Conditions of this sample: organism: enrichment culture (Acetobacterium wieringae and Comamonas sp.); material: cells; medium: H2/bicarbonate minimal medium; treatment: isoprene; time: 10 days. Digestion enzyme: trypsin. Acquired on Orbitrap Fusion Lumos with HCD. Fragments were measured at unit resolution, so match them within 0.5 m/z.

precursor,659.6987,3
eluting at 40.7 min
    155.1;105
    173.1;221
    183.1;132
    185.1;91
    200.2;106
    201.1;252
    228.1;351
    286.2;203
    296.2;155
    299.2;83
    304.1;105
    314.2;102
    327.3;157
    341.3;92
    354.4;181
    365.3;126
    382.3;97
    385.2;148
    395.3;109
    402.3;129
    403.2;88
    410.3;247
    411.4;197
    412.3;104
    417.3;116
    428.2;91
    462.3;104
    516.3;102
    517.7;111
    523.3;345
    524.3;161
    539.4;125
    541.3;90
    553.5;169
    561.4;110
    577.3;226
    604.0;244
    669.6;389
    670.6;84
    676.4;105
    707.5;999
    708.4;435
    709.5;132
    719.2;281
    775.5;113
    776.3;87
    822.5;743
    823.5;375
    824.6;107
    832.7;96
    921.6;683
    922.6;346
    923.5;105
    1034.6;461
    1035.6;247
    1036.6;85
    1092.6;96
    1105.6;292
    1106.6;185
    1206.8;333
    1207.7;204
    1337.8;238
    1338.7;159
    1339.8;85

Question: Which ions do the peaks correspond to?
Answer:
m/z 402.3: y(4)
m/z 539.4: y(5)
m/z 707.5: y(7)
m/z 354.4: y(7)(2+)
m/z 822.5: y(8)
m/z 921.6: y(9)
m/z 1034.6: y(10)
m/z 1105.6: y(11)
m/z 553.5: y(11)(2+)
m/z 1206.8: y(12)
m/z 604.0: y(12)(2+)
m/z 1337.8: y(13)
m/z 669.6: y(13)(2+)
m/z 719.2: y(14)(2+)
m/z 775.5: y(15)(2+)
m/z 832.7: y(16)(2+)
m/z 201.1: b(2)
m/z 314.2: b(3)
m/z 428.2: b(4)
m/z 541.3: b(5)
m/z 228.1: y(2)-H2O
m/z 327.3: y(3)-H2O
m/z 183.1: b(2)-H2O
m/z 296.2: b(3)-H2O
m/z 410.3: b(4)-H2O
m/z 523.3: b(5)-H2O
m/z 286.2: a(3)
m/z 173.1: a(2) or y(3)(2+)
m/z 517.7: y(15)(3+) or y(10)(2+)
m/z 708.4: y(7) iso1
m/z 823.5: y(8) iso1
m/z 922.6: y(9) iso1
m/z 1035.6: y(10) iso1
m/z 1106.6: y(11) iso1
m/z 1207.7: y(12) iso1
m/z 1338.7: y(13) iso1

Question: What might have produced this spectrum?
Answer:
  EALNLVMTALVDPAHGVVK | 99%

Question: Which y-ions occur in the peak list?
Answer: y4, y5, y7, y8, y9, y10, y11, y12, y13, y14, y15 and y16.

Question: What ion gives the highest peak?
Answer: m/z 707.5 is y(7): the last 7 residues (PAHGVVK), charge 1+.

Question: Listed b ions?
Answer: b2, b3, b4 and b5.